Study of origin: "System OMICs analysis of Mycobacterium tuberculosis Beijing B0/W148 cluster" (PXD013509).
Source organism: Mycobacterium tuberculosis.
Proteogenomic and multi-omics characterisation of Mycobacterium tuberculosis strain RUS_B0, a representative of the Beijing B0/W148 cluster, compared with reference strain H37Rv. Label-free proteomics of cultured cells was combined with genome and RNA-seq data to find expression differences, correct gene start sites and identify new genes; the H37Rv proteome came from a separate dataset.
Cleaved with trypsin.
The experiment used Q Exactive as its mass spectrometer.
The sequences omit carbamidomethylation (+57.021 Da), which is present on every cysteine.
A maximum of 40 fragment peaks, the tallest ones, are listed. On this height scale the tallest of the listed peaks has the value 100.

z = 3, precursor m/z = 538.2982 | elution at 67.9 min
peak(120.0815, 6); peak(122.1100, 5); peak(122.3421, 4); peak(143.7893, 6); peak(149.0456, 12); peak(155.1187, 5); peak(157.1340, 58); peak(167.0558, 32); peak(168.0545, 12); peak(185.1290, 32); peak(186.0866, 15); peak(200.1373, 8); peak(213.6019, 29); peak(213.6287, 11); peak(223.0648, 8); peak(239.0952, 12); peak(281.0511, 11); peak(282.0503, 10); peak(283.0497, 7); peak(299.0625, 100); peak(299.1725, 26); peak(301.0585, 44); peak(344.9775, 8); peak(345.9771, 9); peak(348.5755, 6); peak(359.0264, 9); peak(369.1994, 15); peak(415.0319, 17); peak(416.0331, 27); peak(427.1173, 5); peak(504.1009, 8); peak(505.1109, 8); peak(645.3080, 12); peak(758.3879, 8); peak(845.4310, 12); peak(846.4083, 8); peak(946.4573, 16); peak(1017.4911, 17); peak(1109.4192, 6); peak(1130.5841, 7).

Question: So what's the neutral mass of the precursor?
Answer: Evaluating 3 × (m/z − 1.00728) gives 1611.873 Da.

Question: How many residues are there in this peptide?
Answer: 15 residues.

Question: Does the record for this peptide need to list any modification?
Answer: No.

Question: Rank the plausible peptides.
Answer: AILANLATSLFEHGR [near certain, 99%]

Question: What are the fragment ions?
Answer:
ion	m/z
a_2	157.13
b_2	185.13
y_9	1017.49
y_8	946.46
y_3	369.20
y_5	645.31
y_7	845.43
y_6	758.39
y_10	1130.58
F immonium	120.08

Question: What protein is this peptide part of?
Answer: Large ribosomal subunit protein bL17 (rplQ, P9WHD3), residues 19 to 33.

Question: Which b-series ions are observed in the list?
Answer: b2.